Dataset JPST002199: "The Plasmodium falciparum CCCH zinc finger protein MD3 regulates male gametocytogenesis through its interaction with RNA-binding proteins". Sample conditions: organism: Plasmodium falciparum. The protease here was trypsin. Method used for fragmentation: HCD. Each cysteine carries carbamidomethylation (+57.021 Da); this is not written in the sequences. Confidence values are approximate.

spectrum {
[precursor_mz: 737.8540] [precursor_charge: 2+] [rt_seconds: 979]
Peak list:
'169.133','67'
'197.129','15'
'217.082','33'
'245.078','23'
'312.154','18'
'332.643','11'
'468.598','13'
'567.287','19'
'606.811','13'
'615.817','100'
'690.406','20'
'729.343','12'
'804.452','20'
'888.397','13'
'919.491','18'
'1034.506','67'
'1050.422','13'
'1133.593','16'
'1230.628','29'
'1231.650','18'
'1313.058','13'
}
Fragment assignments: internal PV-CO (169.133), internal PV (197.129), a2 (217.082), b2 (245.078), internal PVD (312.154), y10++ (567.287), y11-H2O++ (606.811), y11++ (615.817), y6 (690.406), precursor-NH3++ (729.343), y7 (804.452), y8 (919.491), y9 (1034.506), y10 (1133.593), y11 (1230.628)
Matches:
- DEPVDDNTSNKLK, high, 99%
Matched intensity: 85%
Cleavages seen: 6 of 12
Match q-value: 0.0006
Neutral mass: 1473.693 Da
Order not shown by the fragments: D1-E2, T8-K13